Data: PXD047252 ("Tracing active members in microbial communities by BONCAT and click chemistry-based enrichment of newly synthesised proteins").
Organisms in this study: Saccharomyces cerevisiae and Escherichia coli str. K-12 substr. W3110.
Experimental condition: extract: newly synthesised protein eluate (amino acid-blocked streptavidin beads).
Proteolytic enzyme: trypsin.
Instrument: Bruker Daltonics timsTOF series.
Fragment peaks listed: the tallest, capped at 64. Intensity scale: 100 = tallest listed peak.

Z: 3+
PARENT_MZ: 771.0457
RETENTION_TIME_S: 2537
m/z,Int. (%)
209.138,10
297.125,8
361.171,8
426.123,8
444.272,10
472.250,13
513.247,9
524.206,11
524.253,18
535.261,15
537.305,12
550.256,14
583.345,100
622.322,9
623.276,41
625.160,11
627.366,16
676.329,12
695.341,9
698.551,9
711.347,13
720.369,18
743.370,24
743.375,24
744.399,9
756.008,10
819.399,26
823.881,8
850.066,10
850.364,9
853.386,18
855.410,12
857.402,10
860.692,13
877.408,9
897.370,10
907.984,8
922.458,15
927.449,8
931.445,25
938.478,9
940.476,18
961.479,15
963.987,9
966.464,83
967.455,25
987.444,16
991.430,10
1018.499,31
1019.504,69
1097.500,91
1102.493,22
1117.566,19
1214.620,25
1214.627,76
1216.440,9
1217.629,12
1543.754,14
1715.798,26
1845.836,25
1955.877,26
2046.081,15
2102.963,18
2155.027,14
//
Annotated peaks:
583.35 y5+
743.38 y6+ +C[Carbamidomethyl]
961.48 y8+ +AF
1018.50 y9+ +G
1117.57 y10+ +V
1214.63 y11+ +P
623.28 b5+
819.40 b7+ +PV
966.46 b8+ +F
1097.50 b9+ +M
711.35 b13++
Interpretation: LDEHQPVFMPVGAFC[Carbamidomethyl]PPLEK
Estimated probability: 99%
Formula: C106H159N25O29S2 | Calculated mass: 2310.1177 Da | Precursor error: -1.0 ppm | Matched intensity: 40% | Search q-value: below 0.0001 | Source protein: Uncharacterized protein YbiB (ybiB, P30177) | Species: Escherichia coli | Neutral mass: 2310.115 Da | Residues whose order the peaks leave open: L1-Q5, P6-V7, P16-K20